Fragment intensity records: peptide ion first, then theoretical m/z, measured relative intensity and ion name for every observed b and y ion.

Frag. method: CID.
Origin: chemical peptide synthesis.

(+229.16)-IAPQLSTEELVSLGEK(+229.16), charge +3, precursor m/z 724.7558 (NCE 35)
343.254=2 [b(1)]
376.276=26 [y(1)]
414.291=4 [b(2)]
431.266=2 [y(6)++]
487.808=2 [y(7)++]
505.318=29 [y(2)]
562.340=100 [y(3)]
639.403=4 [b(4)]
667.374=4 [y(10)++]
675.424=13 [y(4)]
710.890=4 [y(11)++]
752.487=4 [b(5)]
762.456=20 [y(5)]
831.462=1 [y(13)++]
839.519=4 [b(6)]
861.524=4 [y(6)]
879.988=3 [y(14)++]
915.507=3 [y(15)++]
940.567=2 [b(7)]
1069.609=2 [b(8)]
1198.652=3 [b(9)]
1410.804=1 [b(11)]

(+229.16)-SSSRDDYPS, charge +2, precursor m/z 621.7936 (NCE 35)
203.103=3 [y(2)]
324.187=2 [b(4)++]
366.166=3 [y(3)]
381.701=11 [b(5)++]
404.234=2 [b(2)]
439.214=100 [b(6)++]
481.193=10 [y(4)]
491.266=1 [b(3)]
520.746=31 [b(7)++]
569.272=10 [b(8)++]
596.220=2 [y(5)]
877.421=6 [b(6)]
926.385=1 [y(8)]
1040.485=3 [b(7)]

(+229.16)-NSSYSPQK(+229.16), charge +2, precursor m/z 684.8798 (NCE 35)
344.213=24 [b(1)]
376.276=46 [y(1)]
426.245=4 [y(5)++]
431.245=25 [b(2)]
469.761=9 [y(6)++]
504.334=13 [y(2)]
513.277=6 [y(7)++]
518.277=32 [b(3)]
601.387=100 [y(3)]
688.419=3 [y(4)]
768.373=71 [b(5)]
851.482=22 [y(5)]
865.425=6 [b(6)]
938.514=33 [y(6)]
993.484=28 [b(7)]
1025.547=24 [y(7)]

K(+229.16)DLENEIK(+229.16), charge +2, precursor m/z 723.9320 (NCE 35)
376.276=45 [y(1)]
431.248=6 [y(5)++]
473.292=1 [b(2)]
489.360=49 [y(2)]
536.298=1 [b(7)++]
545.303=8 [y(7)++]
586.376=1 [b(3)]
618.402=94 [y(3)]
715.419=69 [b(4)]
732.445=4 [y(4)]
829.462=100 [b(5)]
861.488=1 [y(5)]
958.504=37 [b(6)]
974.572=1 [y(6)]
1071.588=24 [b(7)]
1089.599=10 [y(7)]

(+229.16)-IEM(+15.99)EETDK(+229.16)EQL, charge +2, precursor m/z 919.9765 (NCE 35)
472.297=14 [b(2)]
746.461=100 [y(4)]
790.400=43 [b(9)++]
854.429=57 [b(10)++]
962.536=14 [y(6)]
1091.578=14 [y(7)]
1093.492=57 [b(7)]

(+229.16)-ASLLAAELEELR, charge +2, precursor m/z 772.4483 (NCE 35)
288.203=43 [y(2)]
301.207=20 [b(1)]
388.239=34 [b(2)]
417.246=20 [y(3)]
501.323=56 [b(3)]
546.288=7 [y(4)]
614.407=72 [b(4)]
659.372=64 [y(5)]
685.445=67 [b(5)]
756.482=41 [b(6)]
788.415=12 [y(6)]
859.452=41 [y(7)]
885.524=100 [b(7)]
930.489=78 [y(8)]
998.608=29 [b(8)]
1043.573=61 [y(9)]
1127.651=49 [b(9)]
1156.657=26 [y(10)]
1243.689=54 [y(11)]
1256.694=67 [b(10)]
1369.778=13 [b(11)]

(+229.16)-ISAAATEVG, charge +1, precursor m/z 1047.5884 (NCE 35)
343.254=5 [b(1)]
430.286=6 [b(2)]
501.323=8 [b(3)]
572.361=18 [b(4)]
643.398=22 [b(5)]
744.445=20 [b(6)]
873.488=61 [b(7)]
972.556=100 [b(8)]

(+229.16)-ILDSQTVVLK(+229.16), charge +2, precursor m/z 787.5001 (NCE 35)
343.254=18 [b(1)]
376.276=34 [y(1)]
456.338=13 [b(2)]
458.805=1 [y(6)++]
489.360=38 [y(2)]
571.365=100 [b(3)]
588.428=31 [y(3)]
616.377=1 [y(9)++]
658.397=4 [b(4)]
687.497=16 [y(4)]
887.504=8 [b(6)]
916.603=4 [y(6)]
986.572=16 [b(7)]
1003.635=55 [y(7)]
1085.640=8 [b(8)]
1118.662=11 [y(8)]
1198.724=4 [b(9)]
1231.746=8 [y(9)]

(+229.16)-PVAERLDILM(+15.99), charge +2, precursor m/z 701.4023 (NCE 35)
505.795=33 [b(7)++]
618.879=100 [b(9)++]
620.332=44 [y(5)]
626.371=11 [b(4)]

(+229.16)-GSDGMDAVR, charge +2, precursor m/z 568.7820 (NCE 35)
175.119=23 [y(1)]
230.629=13 [y(4)++]
274.187=3 [y(2)]
287.192=3 [b(1)]
296.150=2 [y(5)++]
345.224=72 [y(3)]
374.224=5 [b(2)]
382.174=3 [y(7)++]
425.690=6 [y(8)++]
460.251=3 [y(4)]
489.251=86 [b(3)]
546.272=93 [b(4)]
591.292=3 [y(5)]
648.313=76 [y(6)]
677.313=12 [b(5)]
763.340=3 [y(7)]
792.340=100 [b(6)]
850.372=4 [y(8)]
863.377=30 [b(7)]
962.445=23 [b(8)]